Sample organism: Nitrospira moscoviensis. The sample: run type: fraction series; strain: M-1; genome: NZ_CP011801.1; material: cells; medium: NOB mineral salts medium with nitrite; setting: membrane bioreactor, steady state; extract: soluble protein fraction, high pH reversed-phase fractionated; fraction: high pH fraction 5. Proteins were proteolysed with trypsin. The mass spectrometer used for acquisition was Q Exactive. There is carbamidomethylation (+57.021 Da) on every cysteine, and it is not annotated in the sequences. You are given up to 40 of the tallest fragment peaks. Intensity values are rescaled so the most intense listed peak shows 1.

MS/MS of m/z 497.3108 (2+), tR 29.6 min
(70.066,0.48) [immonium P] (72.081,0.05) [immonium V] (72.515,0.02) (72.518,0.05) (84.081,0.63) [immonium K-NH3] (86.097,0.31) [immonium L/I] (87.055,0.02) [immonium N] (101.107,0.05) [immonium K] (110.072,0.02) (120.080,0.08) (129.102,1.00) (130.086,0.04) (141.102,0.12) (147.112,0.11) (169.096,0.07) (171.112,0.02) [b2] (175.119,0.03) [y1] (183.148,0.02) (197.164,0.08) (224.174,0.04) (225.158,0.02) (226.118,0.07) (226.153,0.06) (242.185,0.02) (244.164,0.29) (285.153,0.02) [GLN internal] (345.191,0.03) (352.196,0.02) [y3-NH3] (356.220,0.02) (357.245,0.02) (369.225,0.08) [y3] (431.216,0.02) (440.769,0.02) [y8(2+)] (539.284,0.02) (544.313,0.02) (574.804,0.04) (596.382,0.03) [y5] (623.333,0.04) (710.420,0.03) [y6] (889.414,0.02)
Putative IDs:
- LGLNVKPPR | 99%
PTMs: none
Formula: C45H80N14O11
Calculated monoisotopic mass: 992.6131 Da
Mass error: -6.1 ppm
Intensity explained: 44%
Protein match: Putative Deoxyhypusine synthase (NITMOv2_4302, A0A0K2GII3)
Taxon: Nitrospira moscoviensis
Neutral mass: 992.607 Da
Order not shown by the fragments: V5-K6